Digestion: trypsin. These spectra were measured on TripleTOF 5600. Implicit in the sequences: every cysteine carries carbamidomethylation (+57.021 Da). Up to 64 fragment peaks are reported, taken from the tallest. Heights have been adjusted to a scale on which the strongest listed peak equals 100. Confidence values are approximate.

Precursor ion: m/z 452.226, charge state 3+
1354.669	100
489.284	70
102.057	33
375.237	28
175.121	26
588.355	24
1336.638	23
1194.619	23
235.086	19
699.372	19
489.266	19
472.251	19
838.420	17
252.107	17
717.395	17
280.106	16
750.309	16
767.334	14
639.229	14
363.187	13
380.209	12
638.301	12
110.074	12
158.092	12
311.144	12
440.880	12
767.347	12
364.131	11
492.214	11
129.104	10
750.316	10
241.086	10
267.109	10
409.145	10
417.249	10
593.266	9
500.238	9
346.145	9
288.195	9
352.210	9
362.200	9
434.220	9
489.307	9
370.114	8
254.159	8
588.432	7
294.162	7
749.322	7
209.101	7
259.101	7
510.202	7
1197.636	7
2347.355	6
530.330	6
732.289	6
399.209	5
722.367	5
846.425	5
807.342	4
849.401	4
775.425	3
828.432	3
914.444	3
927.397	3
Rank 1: KNHEEEVNSLR - very strong, 99%
Modifications: none | Calculated monoisotopic mass: 1353.6637 Da | Intensity explained: 44% | Backbone bonds with an ion: 7 of 10 | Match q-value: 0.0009 | From protein: Keratin, type I cuticular Ha5 (Krt35, Q497I4) | Precursor neutral mass: 1353.656 Da | Order taken from the database: K1-H3, S9-L10
Ions assigned:
- y1, 175.121
- y3, 375.237
- y4, 489.284
- y5, 588.355
- y6, 717.395
- y7, 846.425
- b3, 380.209
- b5, 638.301
- b6, 767.334
- y1-NH3, 158.092
- y4-NH3, 472.251
- y6-H2O, 699.372
- y7-H2O, 828.432
- b3-H2O, 362.200
- b3-NH3, 363.187
- b4-NH3, 492.214
- b5-NH3^2, 311.144
- b6-H2O, 749.322
- b6-NH3, 750.309
- a3, 352.210
- NHEE internal, 510.202
- imm(E), 102.057
- imm(H), 110.074